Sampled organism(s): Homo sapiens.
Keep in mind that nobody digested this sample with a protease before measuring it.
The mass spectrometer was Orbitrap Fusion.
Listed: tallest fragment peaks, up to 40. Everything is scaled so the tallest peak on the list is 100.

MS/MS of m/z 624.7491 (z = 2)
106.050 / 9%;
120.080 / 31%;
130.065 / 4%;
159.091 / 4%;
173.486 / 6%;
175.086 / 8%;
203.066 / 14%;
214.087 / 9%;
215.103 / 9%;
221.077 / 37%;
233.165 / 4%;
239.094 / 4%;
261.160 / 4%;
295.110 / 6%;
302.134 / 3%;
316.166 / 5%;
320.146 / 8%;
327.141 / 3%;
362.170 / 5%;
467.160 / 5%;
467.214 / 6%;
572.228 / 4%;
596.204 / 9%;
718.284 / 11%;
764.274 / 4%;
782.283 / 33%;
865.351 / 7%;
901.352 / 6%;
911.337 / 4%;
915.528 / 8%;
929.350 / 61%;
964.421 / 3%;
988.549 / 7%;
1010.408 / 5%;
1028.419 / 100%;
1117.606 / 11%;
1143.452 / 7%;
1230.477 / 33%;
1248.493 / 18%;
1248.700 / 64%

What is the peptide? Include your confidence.
FM(ox)GDEWFVDS
Certainty: 99%

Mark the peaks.
- y1, 106.050
- imm F, 120.080
- imm W, 159.091
- y2-18, 203.066
- int. VD, 215.103
- y2, 221.077
- b2, 295.110
- y3-18, 302.134
- y3, 320.146
- int. FVD, 362.170
- b4, 467.160
- y4, 467.214
- b5, 596.204
- b6-64, 718.284
- b6-18, 764.274
- b6, 782.283
- b7-64, 865.351
- a7, 901.352
- b7-18, 911.337
- b7, 929.350
- b8-64, 964.421
- b8-18, 1010.408
- b8, 1028.419
- b9, 1143.452
- parent, 1248.493

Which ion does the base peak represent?
The peak at m/z 1028.419 comes from b8, that is, the first 8 residues (FMGDEWFV), charge 1+.

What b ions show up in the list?
b2, b4, b5, b6, b7, b8 and b9.

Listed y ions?
y1, y2, y3 and y4.